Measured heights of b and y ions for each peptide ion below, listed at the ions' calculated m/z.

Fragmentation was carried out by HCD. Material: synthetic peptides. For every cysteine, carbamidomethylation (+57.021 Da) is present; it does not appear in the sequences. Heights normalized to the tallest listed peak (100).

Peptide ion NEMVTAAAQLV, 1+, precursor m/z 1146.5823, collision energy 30
244.093 [58] <b2>
375.133 [100] <b3>
474.202 [35] <b4>
575.249 [22] <b5>
646.286 [22] <b6>
717.324 [33] <b7>
788.361 [15] <b8>

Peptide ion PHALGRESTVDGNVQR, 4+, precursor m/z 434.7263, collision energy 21
175.119 [14] <y1>
201.627 [11] <y3(2+)>
235.119 [13] <b2>
258.648 [2] <y4(2+)>
303.178 [55] <y2>
344.672 [2] <y6(2+)>
388.532 [4] <b11(3+)>
402.246 [30] <y3>
407.539 [4] <b12(3+)>
424.722 [5] <b8(2+)>
445.553 [2] <b13(3+)>
475.246 [100] <b9(2+)>
478.576 [2] <b14(3+)>
516.289 [15] <y4>
524.780 [40] <b10(2+)>
573.310 [13] <y5>
582.294 [23] <b11(2+)>
610.805 [34] <b12(2+)>
659.329 [21] <y12(2+)>
667.826 [48] <b13(2+)>
688.337 [15] <y6>

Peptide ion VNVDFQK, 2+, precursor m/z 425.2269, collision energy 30
147.113 [34] <y1>
214.119 [68] <b2>
275.171 [20] <y2>
422.240 [45] <y3>
537.267 [62] <y4>
636.335 [79] <y5>
750.378 [100] <y6>

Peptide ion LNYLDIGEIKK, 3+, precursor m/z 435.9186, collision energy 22
147.113 [4] <y1>
194.650 [1] <y3(2+)>
228.134 [31] <b2>
259.171 [1] <y4(2+)>
275.208 [3] <y2>
287.682 [6] <y5(2+)>
344.224 [23] <y6(2+)>
388.292 [4] <y3>
391.198 [9] <b3>
401.737 [15] <y7(2+)>
458.279 [24] <y8(2+)>
504.282 [1] <b4>
517.334 [4] <y4>
539.811 [100] <y9(2+)>
574.356 [24] <y5>
596.832 [77] <y10(2+)>
619.309 [10] <b5>
687.440 [8] <y6>
732.393 [1] <b6>
789.414 [1] <b7>
802.467 [19] <y7>
915.551 [9] <y8>
918.457 [1] <b8>
1078.614 [1] <y9>

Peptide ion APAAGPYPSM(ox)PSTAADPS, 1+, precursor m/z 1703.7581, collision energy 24
465.246 [1] <b6>
628.309 [5] <b7>
725.362 [2] <b8>
745.336 [7] <y8>
812.394 [6] <b9>
892.372 [2] <y9>
959.429 [50] <b10>
1056.482 [1] <b11>
1076.456 [53] <y11>
1143.514 [6] <b12>
1239.520 [1] <y12>
1244.562 [8] <b13>
1315.599 [13] <b14>
1336.573 [11] <y13>
1386.636 [16] <b15>
1393.594 [22] <y14>
1464.631 [9] <y15>
1501.663 [100] <b16>
1535.668 [9] <y16>
1598.716 [2] <b17>
1632.721 [2] <y17>

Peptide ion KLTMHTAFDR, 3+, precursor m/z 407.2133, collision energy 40
175.119 [100] <y1>
219.111 [2] <y3(2+)>
242.186 [4] <b2>
290.146 [8] <y2>
306.170 [1] <b5(2+)>
343.234 [2] <b3>
373.683 [15] <y6(2+)>
437.214 [23] <y3>
439.203 [2] <y7(2+)>
474.274 [4] <b4>
508.251 [44] <y4>
609.299 [60] <y5>
746.358 [20] <y6>
877.398 [5] <y7>
930.487 [1] <b8>
978.446 [2] <y8>

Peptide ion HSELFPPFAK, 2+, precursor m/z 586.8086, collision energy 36
147.113 [22] <y1>
218.150 [28] <y2>
225.098 [39] <b2>
307.650 [5] <b5(2+)>
354.141 [16] <b3>
356.177 [20] <b6(2+)>
365.218 [8] <y3>
404.703 [2] <b7(2+)>
462.271 [23] <y4>
467.225 [24] <b4>
559.324 [100] <y5>
614.293 [75] <b5>
706.392 [8] <y6>
711.346 [4] <b6>
808.399 [1] <b7>
819.476 [2] <y7>
948.519 [5] <y8>
955.467 [2] <b8>
1026.504 [1] <b9>
1035.551 [8] <y9>

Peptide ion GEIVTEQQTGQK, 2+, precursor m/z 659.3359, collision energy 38
147.113 [34] <y1>
187.071 [100] <b2>
275.171 [7] <y2>
300.155 [80] <b3>
332.193 [37] <y3>
399.224 [6] <b4>
433.241 [55] <y4>
561.299 [17] <y5>
689.358 [27] <y6>
818.400 [31] <y7>
919.448 [93] <y8>
1018.516 [38] <y9>

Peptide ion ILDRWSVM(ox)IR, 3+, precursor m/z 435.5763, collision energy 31
175.119 [15] <y1>
227.175 [4] <b2>
288.203 [5] <y2>
435.238 [7] <y3>
482.263 [23] <y7(2+)>
498.303 [1] <b4>
534.307 [4] <y4>
539.777 [53] <y8(2+)>
596.319 [100] <y9(2+)>
621.339 [5] <y5>
771.415 [3] <b6>
807.418 [7] <y6>
1017.519 [1] <b8>